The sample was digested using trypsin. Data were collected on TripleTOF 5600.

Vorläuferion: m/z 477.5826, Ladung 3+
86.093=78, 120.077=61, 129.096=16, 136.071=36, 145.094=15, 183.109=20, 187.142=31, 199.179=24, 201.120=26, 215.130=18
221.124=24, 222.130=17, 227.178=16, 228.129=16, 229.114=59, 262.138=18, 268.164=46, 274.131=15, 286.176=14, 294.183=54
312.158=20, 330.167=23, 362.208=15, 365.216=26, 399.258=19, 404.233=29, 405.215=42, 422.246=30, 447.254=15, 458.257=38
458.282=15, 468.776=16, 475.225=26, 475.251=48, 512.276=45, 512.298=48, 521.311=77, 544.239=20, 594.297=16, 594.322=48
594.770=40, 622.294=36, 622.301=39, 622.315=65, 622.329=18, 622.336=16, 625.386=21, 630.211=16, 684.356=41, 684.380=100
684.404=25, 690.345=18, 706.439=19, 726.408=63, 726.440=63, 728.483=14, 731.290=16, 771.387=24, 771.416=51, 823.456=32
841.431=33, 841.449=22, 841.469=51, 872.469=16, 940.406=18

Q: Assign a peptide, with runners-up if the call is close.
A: ATILC[Carbamidomethyl]TSYVQFK [99%]

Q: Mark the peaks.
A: 294.183 -> y2; 422.246 -> y3; 521.311 -> y4; 684.380 -> y5; 771.416 -> y6; 286.176 -> b3; 399.258 -> b4; 404.233 -> y3-18; 405.215 -> y3-17; 268.164 -> b3-18

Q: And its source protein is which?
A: Replication protein A 14 kDa subunit (RPA3, P35244), residues 77 to 88.